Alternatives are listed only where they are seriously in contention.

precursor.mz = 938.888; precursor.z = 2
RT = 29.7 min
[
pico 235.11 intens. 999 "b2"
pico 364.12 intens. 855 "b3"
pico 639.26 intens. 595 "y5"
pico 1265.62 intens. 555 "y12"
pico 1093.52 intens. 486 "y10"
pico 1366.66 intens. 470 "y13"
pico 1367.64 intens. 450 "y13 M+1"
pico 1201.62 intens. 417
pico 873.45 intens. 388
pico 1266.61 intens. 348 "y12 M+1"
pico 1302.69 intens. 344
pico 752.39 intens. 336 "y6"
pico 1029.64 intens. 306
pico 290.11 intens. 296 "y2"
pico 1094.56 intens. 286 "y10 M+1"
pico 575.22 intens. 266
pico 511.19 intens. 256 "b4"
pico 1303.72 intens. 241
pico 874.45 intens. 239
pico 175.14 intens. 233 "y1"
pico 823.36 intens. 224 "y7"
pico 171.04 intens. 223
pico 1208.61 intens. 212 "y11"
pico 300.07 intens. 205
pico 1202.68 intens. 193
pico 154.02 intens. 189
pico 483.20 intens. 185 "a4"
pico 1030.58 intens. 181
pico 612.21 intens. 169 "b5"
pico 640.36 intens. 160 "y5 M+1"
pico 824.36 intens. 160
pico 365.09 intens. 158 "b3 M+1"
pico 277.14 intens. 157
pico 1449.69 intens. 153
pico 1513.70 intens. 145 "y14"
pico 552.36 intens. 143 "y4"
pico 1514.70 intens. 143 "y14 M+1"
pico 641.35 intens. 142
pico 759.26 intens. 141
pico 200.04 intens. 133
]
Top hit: SM(ox)EFTGDGVNALSM(ox)DDR
Conf.: very strong, 99%
Calculated monoisotopic mass: 1875.7615 Da; Matched intensity: 65%; Bonds covered: 12 of 16; Organism: Ruminiclostridium cellulolyticum; Order taken from the database: S1-M2, G8-N10, M14-D15

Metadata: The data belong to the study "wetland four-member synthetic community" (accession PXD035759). Sample details: organism: Ruminiclostridium cellulolyticum + Desulfovibrio vulgaris + Methanospirillum hungatei + Methanosaeta concilii; strain: H10 + Hildenborough + JF-1 + GP6; material: cells (quad-culture cell pellet); medium: modified VM medium with 10 g/L cellulose. Proteins were subjected to digestion with trypsin. The measurements used LTQ Orbitrap Elite as the mass spectrometer and HCD for fragmentation. Fragments were measured at unit resolution, so match them within 0.5 m/z.